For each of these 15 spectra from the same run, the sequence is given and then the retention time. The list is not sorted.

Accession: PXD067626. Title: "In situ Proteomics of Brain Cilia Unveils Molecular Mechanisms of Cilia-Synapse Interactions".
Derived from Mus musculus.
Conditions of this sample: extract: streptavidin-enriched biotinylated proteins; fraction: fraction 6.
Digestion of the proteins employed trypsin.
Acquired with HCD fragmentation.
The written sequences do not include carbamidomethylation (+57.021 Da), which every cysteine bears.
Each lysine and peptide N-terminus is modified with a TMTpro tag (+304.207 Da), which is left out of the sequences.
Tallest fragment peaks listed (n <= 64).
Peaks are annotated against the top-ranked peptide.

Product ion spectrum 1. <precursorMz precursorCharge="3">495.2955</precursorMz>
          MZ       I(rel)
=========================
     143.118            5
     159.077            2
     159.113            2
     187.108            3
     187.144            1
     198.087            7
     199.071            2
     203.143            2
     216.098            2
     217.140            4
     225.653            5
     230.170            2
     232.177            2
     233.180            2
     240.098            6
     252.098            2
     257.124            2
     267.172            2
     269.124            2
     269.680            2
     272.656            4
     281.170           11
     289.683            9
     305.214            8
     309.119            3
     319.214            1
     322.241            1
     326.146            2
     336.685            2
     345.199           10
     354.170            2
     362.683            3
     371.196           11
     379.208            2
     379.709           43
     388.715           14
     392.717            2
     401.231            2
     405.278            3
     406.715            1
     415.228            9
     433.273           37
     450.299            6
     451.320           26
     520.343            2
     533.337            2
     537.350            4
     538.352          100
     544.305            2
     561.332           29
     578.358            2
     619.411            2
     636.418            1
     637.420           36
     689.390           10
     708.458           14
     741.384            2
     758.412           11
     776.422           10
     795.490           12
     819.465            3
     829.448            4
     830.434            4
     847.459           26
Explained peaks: y1 (451.320); y2 (538.352); y2 2+ (269.680); y3 (637.420); y3 2+ (319.214); y4 (708.458); y5 (795.490); b1 (433.273); b2 (561.332); b3 (689.390); b4 (776.422); b5 (847.459); y2-H2O (520.343); y3-H2O (619.411); b2-NH3 (544.305); b4-H2O (758.412); b5-H2O (829.448); b5-NH3 (830.434); a1 (405.278); a2 (533.337); a5 (819.465); internal SA (159.077); internal VS-CO (159.113); internal VS (187.108); internal QS-H2O (198.087); internal QS (216.098); internal QQ (257.124); intact tag (305.214)
Candidates:
#1 QQQSAVSK (99%)
Retention time: 16.0 min

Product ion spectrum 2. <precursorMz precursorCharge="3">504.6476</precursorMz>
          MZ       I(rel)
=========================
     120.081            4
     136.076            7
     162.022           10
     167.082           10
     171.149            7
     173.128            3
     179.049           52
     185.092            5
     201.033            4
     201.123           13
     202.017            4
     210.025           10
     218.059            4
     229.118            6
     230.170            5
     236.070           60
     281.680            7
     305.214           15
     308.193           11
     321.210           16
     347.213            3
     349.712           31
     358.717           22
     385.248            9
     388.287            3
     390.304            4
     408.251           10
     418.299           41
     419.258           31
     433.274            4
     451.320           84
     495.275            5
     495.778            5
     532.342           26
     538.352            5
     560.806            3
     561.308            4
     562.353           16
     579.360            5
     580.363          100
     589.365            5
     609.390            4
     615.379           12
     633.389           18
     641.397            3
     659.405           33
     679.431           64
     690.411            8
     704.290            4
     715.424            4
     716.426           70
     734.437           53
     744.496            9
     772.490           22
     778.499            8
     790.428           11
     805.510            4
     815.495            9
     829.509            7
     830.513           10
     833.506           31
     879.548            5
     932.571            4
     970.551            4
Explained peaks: y1 (451.320); y2 (580.363); y3 (679.431); y4 (778.499); y5 (879.548); b1 (419.258); b2 (532.342); b3 (633.389); b4 (734.437); b5 (833.506); b6 (932.571); y2-H2O (562.353); y2-H2O 2+ (281.680); b3-H2O (615.379); b4-H2O (716.426); b5-H2O (815.495); a5 (805.510); internal TV-CO (173.128); internal TV (201.123); internal VE (229.118); intact tag (305.214)
Candidates:
#1 NITTVVEK (99%)
Retention time: 48.7 min

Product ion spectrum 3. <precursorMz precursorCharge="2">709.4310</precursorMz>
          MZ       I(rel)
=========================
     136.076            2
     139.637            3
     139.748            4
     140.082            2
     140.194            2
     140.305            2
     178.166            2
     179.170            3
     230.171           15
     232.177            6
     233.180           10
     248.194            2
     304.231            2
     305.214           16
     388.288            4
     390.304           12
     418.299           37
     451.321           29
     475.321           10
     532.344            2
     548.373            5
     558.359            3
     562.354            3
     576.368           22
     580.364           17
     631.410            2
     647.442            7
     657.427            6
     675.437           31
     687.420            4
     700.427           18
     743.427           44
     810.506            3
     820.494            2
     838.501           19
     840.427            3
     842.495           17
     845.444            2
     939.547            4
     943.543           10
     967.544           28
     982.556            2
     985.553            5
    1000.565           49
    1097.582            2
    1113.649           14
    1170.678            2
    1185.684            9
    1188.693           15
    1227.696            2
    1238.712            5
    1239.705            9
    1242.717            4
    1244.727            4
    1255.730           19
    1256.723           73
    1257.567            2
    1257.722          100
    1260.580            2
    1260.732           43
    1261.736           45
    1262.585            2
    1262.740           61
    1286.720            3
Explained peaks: y1 (451.321); y2 (580.364); y3 (743.427); y4 (842.495); y5 (943.543); y6 (1000.565); b1 (418.299); b2 (475.321); b3 (576.368); b4 (675.437); b5 (838.501); b6 (967.544); y2-H2O (562.354); y6-H2O (982.556); b3-H2O (558.359); b4-H2O (657.427); b5-H2O (820.494); a1 (390.304); a3 (548.373); a4 (647.442); a5 (810.506); a6 (939.547); parent-H2O 2+ (700.427); Imm-Y (136.076); intact tag (305.214)
Candidates:
#1 LGTVYEK (99%)
Retention time: 44.3 min

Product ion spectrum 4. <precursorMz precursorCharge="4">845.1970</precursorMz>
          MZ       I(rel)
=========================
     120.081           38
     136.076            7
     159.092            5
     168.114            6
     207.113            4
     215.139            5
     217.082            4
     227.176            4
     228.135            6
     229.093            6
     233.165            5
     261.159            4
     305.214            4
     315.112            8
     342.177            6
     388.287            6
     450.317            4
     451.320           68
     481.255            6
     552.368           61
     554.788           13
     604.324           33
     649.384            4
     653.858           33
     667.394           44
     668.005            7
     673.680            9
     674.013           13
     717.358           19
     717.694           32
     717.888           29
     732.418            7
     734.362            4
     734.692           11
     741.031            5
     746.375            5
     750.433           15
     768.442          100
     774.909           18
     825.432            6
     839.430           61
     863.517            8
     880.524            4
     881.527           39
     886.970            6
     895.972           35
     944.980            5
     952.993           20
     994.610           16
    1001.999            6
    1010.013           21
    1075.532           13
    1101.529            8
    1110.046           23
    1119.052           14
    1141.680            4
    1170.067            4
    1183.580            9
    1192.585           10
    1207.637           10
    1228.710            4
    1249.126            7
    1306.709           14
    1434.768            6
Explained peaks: y1 (451.320); y2 (552.368); y3 (667.394); y4 (768.442); y5 (881.527); y6 (994.610); y7 (1141.680); y8 (1228.710); b5 2+ (481.255); b6 2+ (554.788); b7 (1207.637); b7 2+ (604.324); b8 (1306.709); b8 2+ (653.858); b9 (1434.768); b9 2+ (717.888); b10 2+ (774.909); b11 2+ (839.430); b12 2+ (895.972); b13 2+ (952.993); b14 2+ (1010.013); b15 2+ (1075.532); b16 2+ (1119.052); b17 2+ (1192.585); b18 2+ (1249.126); y3-H2O (649.384); y4-H2O (750.433); y5-H2O (863.517); b12-H2O 2+ (886.970); b16-H2O 2+ (1110.046); b17-H2O 2+ (1183.580); internal IT (215.139); internal TD (217.082); internal LI (227.176); internal VQ (228.135); internal NN (229.093); internal FL-CO (233.165); internal FL (261.159); internal VQN (342.177); Imm-F (120.081); intact tag (305.214)
Candidates:
#1 REEQNFVVQNEINNMSFLITDTK (99%)
Retention time: 79.7 min

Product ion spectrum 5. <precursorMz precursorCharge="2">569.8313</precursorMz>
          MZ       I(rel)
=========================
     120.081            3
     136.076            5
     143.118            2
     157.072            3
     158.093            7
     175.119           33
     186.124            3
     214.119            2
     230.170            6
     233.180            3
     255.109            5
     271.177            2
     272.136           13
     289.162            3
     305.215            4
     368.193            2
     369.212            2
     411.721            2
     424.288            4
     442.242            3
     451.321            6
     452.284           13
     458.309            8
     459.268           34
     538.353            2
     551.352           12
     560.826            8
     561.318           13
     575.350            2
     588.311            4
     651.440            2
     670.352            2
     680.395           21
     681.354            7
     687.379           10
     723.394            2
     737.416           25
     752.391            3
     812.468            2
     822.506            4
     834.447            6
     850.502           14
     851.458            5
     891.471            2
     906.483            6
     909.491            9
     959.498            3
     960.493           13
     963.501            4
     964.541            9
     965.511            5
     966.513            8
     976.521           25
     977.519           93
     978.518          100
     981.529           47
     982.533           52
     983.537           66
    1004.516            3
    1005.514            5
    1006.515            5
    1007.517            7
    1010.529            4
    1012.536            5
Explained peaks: y1 (175.119); y2 (289.162); y4 (459.268); y5 (588.311); y6 (687.379); b1 (452.284); b2 (551.352); b3 (680.395); b4 (737.416); b5 (850.502); b6 (964.541); y1-NH3 (158.093); y2-NH3 (272.136); y4-NH3 (442.242); y6-NH3 (670.352); a1 (424.288); a5 (822.506); parent-H2O 2+ (560.826); parent-NH3 2+ (561.318); Imm-F (120.081); intact tag (305.215)
Candidates:
#1 FVEGLNR (99%)
Retention time: 37.3 min

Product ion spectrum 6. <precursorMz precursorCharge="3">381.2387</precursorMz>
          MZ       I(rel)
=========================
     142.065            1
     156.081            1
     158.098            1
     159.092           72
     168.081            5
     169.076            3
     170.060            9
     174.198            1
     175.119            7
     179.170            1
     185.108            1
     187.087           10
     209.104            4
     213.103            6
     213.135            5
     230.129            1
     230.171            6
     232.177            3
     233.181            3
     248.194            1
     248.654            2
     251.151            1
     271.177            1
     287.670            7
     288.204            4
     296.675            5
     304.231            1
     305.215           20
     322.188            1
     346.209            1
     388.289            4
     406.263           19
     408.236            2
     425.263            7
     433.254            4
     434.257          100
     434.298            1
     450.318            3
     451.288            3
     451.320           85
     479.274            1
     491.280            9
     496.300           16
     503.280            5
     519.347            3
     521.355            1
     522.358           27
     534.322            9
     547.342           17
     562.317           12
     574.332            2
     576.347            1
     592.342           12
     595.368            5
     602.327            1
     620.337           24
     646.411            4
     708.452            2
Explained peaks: y1 (175.119); y2 (288.204); y3 (425.263); y3 2+ (213.135); y4 (496.300); y4 2+ (248.654); y5 (595.368); y6 (708.452); b1 (434.257); b2 (547.342); b3 (646.411); y2-NH3 (271.177); y3-NH3 (408.236); y4-NH3 (479.274); a1 (406.263); a2 (519.347); internal AHL (322.188); intact tag (305.215)
Candidates:
#1 ELVAHLR (98%)
Retention time: 29.6 min

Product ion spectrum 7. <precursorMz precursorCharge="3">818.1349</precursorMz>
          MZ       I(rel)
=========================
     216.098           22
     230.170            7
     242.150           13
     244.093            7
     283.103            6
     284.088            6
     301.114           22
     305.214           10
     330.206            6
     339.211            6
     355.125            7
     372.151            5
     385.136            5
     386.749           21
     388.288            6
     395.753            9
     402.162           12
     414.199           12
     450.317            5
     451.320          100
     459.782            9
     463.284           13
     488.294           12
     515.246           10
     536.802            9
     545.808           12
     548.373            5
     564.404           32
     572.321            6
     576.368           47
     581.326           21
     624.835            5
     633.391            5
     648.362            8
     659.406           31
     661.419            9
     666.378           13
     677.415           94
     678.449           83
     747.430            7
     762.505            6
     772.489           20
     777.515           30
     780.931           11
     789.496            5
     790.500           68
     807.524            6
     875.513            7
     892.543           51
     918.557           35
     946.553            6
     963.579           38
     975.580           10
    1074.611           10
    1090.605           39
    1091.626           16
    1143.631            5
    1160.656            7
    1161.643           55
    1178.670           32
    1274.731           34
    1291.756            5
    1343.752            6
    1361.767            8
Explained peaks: y1 (451.320); y2 (564.404); y3 (678.449); y4 (777.515); y5 (892.543); y6 (963.579); y8 (1178.670); y9 (1291.756); b2 (463.284); b3 (576.368); b4 (677.415); b5 (790.500); b6 (918.557); b7 (975.580); b8 (1090.605); b9 (1161.643); b10 (1274.731); b11 (1361.767); y3-NH3 (661.419); y5-NH3 (875.513); y6-NH3 (946.553); y7-NH3 (1074.611); y8-H2O (1160.656); y8-NH3 2+ (581.326); b4-H2O (659.406); b5-H2O (772.489); b9-H2O (1143.631); b11-H2O (1343.752); a3 (548.373); a5 (762.505); internal SQ (216.098); internal LQ (242.150); internal GDA (244.093); internal QGD (301.114); internal QGDA (372.151); internal SQAD (402.162); internal LQGD (414.199); intact tag (305.214)
Candidates:
#1 GTLTLQGDALSQADVNLK (99%)
Retention time: 71.4 min

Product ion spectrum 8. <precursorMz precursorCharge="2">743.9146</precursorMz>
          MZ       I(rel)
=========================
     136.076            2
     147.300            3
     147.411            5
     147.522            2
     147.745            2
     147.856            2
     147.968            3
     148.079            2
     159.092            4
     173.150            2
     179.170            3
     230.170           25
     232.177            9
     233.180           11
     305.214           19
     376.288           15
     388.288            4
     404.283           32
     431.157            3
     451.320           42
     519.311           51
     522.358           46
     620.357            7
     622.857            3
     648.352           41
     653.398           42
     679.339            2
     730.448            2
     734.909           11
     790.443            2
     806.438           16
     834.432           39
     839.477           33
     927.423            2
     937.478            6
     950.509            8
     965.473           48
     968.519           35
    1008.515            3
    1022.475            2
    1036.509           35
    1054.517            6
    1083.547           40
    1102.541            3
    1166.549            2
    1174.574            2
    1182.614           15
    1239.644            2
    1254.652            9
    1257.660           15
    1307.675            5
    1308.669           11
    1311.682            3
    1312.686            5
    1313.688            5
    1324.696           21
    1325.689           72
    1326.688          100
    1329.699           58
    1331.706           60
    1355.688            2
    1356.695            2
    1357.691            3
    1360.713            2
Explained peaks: y1 (451.320); y2 (522.358); y3 (653.398); y4 (839.477); y5 (968.519); y6 (1083.547); b1 (404.283); b2 (519.311); b3 (648.352); b4 (834.432); b5 (965.473); b6 (1036.509); y5-H2O (950.509); a1 (376.288); a3 (620.357); a4 (806.438); a5 (937.478); a6 (1008.515); parent-H2O 2+ (734.909); internal DEW (431.157); Imm-W (159.092); intact tag (305.214)
Candidates:
#1 VDEWMAK (99%)
Retention time: 59.5 min

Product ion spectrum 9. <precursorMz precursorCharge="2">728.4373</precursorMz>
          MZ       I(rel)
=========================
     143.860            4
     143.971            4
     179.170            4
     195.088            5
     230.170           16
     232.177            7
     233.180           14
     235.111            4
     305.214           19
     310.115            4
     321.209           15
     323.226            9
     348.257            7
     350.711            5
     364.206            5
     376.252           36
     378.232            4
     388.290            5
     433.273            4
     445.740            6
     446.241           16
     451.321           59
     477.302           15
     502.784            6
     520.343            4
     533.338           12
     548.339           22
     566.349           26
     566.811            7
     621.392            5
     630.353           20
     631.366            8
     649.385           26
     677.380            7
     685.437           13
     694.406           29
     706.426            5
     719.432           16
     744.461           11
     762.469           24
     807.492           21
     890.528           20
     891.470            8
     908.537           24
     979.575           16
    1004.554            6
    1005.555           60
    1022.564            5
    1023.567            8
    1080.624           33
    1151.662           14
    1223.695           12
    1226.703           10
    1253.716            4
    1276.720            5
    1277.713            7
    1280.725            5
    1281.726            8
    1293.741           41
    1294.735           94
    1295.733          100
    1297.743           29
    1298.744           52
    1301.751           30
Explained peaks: y1 (451.321); y2 (566.349); y3 (694.406); y4 (807.492); y5 (908.537); y6 (979.575); y7 (1080.624); b1 (376.252); b2 (477.302); b3 (548.339); b4 (649.385); b5 (762.469); b6 (890.528); b7 (1005.555); y3-NH3 (677.380); b5-H2O (744.461); a1 (348.257); a3 (520.343); a4 (621.392); parent-H2O 2+ (719.432); intact tag (305.214)
Candidates:
#1 ATATLQDK (99%)
Retention time: 27.9 min

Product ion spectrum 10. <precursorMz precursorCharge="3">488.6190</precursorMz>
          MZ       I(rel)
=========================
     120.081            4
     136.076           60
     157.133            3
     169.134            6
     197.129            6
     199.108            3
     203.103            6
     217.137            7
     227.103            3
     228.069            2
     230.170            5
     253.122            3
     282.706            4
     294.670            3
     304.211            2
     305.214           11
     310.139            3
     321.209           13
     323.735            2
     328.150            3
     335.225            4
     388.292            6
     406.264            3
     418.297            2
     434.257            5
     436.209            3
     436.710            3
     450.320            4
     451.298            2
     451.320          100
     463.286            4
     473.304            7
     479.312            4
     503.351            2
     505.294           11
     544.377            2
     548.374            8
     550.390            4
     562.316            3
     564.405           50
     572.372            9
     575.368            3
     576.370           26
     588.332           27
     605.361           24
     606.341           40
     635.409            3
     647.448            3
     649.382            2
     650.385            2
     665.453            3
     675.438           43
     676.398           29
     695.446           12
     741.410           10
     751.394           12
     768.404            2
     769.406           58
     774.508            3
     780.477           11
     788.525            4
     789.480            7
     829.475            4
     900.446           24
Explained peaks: y1 (451.320); y2 (564.405); y2 2+ (282.706); y3 (695.446); b1 (434.257); b2 (505.294); b3 (606.341); b4 (769.406); b5 (900.446); b3-H2O (588.332); b4-H2O (751.394); a1 (406.264); a4 (741.410); Imm-Y (136.076); intact tag (305.214)
Candidates:
#1 EATYMLK (95%)
Retention time: 48.9 min

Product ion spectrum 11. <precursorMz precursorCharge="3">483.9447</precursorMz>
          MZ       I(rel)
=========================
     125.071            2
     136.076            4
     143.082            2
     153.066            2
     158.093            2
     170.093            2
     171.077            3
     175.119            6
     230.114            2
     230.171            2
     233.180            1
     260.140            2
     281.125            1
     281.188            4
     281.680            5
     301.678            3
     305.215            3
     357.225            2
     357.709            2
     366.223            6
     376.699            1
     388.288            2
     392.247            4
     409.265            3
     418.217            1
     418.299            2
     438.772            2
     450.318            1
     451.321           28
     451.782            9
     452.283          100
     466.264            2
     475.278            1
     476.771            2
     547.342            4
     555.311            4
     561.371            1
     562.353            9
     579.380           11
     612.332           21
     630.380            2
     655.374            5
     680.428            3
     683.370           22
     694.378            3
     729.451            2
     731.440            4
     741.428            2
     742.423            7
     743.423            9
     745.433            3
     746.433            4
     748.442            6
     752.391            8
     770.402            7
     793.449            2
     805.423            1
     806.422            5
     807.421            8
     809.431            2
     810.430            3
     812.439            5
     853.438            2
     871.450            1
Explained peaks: y1 (451.321); y2 (579.380); y3 (680.428); b1 (392.247); b2 (555.311); b3 (612.332); b4 (683.370); b5 (770.402); b6 (871.450); y2-H2O (561.371); y2-NH3 (562.353); y2-NH3 2+ (281.680); b5-H2O (752.391); b6-H2O (853.438); a4 (655.374); Imm-Y (136.076); intact tag (305.215)
Candidates:
#1 SYGASTQK (99%)
Retention time: 18.5 min

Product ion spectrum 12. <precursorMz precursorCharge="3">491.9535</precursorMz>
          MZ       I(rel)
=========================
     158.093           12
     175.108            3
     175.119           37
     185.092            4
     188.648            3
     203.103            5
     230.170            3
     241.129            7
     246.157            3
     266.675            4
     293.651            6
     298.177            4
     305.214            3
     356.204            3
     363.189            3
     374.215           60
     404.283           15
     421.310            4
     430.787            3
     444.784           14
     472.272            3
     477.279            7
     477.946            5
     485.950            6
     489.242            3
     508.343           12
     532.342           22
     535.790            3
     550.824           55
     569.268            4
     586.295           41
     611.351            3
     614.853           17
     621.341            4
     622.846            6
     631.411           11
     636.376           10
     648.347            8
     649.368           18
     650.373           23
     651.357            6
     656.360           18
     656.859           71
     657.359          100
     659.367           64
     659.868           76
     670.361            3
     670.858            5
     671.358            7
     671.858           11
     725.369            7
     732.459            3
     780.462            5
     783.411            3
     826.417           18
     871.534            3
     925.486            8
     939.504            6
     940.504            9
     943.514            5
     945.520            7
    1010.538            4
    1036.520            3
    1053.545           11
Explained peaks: y1 (175.119); y2 (246.157); y3 (374.215); y4 (489.242); y5 (586.295); y5 2+ (293.651); y9 2+ (535.790); b1 (404.283); b2 (532.342); b3 (631.411); b4 (732.459); b5 2+ (444.784); b7 2+ (550.824); b8 2+ (614.853); b9 2+ (650.373); y1-NH3 (158.093); y3-H2O (356.204); y5-NH3 (569.268); y6-NH3 (725.369); y6-NH3 2+ (363.189); y7-NH3 (826.417); y8-NH3 (925.486); y9-NH3 (1053.545); b5-NH3 (871.534); parent-H2O 3+ (485.950); intact tag (305.214)
Candidates:
#1 VQVTRPDQAR (99%)
Retention time: 17.2 min

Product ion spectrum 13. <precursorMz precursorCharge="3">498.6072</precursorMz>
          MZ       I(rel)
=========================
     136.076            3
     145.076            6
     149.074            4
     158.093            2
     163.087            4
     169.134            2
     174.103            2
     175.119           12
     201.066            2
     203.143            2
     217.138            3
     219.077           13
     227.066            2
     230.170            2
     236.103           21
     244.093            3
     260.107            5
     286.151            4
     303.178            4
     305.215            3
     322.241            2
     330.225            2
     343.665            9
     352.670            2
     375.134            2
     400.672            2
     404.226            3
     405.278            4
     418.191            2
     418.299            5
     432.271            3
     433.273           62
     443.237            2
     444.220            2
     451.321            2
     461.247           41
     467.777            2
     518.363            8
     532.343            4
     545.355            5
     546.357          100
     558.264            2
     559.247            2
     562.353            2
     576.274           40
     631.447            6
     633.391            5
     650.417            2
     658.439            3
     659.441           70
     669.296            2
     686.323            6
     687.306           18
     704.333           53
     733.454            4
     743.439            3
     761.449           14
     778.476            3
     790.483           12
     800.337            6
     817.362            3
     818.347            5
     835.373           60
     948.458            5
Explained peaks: y1 (175.119); y2 (303.178); y3 (404.226); y4 (461.247); y5 (576.274); y6 (704.333); y6 2+ (352.670); y7 (835.373); y7 2+ (418.191); y8 (948.458); b1 (433.273); b2 (546.357); b3 (659.441); b4 (790.483); y1-NH3 (158.093); y2-NH3 (286.151); y4-H2O (443.237); y4-NH3 (444.220); y5-H2O (558.264); y5-NH3 (559.247); y6-H2O (686.323); y6-NH3 (687.306); y6-H2O 2+ (343.665); y7-H2O (817.362); y7-NH3 (818.347); a1 (405.278); a2 (518.363); a3 (631.447); internal QD (244.093); internal MQ (260.107); internal MQD (375.134); intact tag (305.215)
Candidates:
#1 QLLMQDGTQR (99%)
Retention time: 32.4 min

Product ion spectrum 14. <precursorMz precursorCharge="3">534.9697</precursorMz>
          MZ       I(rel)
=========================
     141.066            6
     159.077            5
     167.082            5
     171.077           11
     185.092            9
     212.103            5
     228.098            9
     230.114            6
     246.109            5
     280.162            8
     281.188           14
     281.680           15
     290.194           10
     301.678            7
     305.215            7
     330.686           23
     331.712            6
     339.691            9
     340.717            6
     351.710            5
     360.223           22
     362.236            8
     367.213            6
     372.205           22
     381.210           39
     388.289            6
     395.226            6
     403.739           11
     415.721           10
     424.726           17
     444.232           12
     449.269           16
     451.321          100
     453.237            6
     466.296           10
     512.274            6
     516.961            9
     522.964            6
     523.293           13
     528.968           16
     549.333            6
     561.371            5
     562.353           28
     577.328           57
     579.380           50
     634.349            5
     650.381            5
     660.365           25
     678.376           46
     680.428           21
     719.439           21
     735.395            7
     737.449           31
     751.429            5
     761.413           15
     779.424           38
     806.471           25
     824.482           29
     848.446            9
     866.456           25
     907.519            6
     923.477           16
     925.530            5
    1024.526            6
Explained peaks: y1 (451.321); y2 (579.380); y2 2+ (290.194); y3 (680.428); y3 2+ (340.717); y4 (737.449); y5 (824.482); y6 (925.530); b1 (362.236); b2 (449.269); b3 (577.328); b4 (678.376); b5 (779.424); b6 (866.456); b7 (923.477); b8 (1024.526); y2-H2O (561.371); y2-NH3 (562.353); y2-NH3 2+ (281.680); y3-H2O 2+ (331.712); y4-H2O (719.439); y4-H2O 2+ (360.223); y5-H2O (806.471); y5-H2O 2+ (403.739); y6-H2O (907.519); b4-H2O (660.365); b5-H2O (761.413); b6-H2O (848.446); a3 (549.333); a4 (650.381); a5 (751.429); parent-H2O 3+ (528.968); internal GT-H2O (141.066); internal GT (159.077); internal QT-H2O (212.103); internal TSG-H2O (228.098); internal QT (230.114); internal TSG (246.109); intact tag (305.215)
Candidates:
#1 GSQTTSGTQK (99%)
Retention time: 11.5 min

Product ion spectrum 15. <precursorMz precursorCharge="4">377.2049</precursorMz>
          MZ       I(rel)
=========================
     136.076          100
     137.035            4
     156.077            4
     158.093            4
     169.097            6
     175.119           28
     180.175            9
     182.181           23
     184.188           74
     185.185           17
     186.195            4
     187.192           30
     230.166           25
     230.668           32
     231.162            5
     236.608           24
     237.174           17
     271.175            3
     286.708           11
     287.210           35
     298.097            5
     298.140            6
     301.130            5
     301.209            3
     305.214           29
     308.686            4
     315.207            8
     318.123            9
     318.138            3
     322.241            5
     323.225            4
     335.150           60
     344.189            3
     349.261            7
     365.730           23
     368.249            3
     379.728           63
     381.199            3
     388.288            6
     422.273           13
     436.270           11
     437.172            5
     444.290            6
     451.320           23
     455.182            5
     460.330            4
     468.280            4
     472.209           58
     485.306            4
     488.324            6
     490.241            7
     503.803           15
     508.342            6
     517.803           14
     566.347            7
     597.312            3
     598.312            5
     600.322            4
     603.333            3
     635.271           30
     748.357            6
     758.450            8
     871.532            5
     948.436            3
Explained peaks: y1 (175.119); y2 (335.150); y3 (472.209); y3 2+ (236.608); y4 (635.271); y4 2+ (318.138); y5 (748.357); y7 (948.436); b1 2+ (231.162); b3 2+ (315.207); b4 (758.450); b4 2+ (379.728); b5 (871.532); b5 2+ (436.270); b6 2+ (517.803); y1-NH3 (158.093); y2-NH3 (318.123); y3-NH3 (455.182); b2-NH3 2+ (271.175); internal PA (169.097); internal HC (298.097); internal PAE (298.140); internal YH (301.130); Imm-Y (136.076); intact tag (305.214)
Candidates:
#1 RPAEIYHCR (99%)
Retention time: 17.3 min